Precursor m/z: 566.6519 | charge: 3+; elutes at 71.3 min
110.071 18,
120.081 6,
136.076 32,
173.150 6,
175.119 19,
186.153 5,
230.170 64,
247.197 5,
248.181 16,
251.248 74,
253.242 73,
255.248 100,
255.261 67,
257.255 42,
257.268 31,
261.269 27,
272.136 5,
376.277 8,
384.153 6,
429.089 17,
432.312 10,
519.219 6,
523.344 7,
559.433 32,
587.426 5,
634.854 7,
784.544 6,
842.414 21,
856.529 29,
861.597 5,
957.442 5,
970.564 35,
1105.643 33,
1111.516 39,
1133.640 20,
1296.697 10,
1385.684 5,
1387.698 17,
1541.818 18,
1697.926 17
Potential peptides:
* (+229.16)-K(+229.16)PGDNYYLNR (0.99)
Elemental formula: C71[13C]8H122N18[15N]2O21 | Mass error: +2.1 ppm | Backbone bonds with an ion: 7 of 9 | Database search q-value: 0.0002 | Measured neutral mass: 1696.934 Da | Stretches of unproven order: P2-G3, L8-N9
Assignments:
m/z 175.119: y(1)
m/z 842.414: y(6)
m/z 957.442: y(7)
m/z 1111.516: y(9)
m/z 587.426: b(1)
m/z 856.529: b(4)
m/z 970.564: b(5)
m/z 1133.640: b(6)
m/z 1296.697: b(7)
m/z 272.136: y(2)-NH3
m/z 559.433: a(1)
m/z 1105.643: a(6)
m/z 1697.926: parent
m/z 384.153: internal PGDN
m/z 136.076: Y immonium
m/z 230.170: intact tag

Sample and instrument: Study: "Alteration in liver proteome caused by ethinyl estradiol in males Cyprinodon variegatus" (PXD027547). The analysed material came from Cyprinodon variegatus. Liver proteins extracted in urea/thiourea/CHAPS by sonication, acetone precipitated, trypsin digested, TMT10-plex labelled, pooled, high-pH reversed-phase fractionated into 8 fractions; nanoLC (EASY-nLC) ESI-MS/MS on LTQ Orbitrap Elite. The sample: run type: fraction series; material: liver; sex: male; TMT mix: 5 ethinyl estradiol 100 ng/L pools and 5 solvent control (DMSO) pools; time: 7 days exposure. The peptides result from digestion with trypsin. Spectra were acquired on LTQ Orbitrap Elite.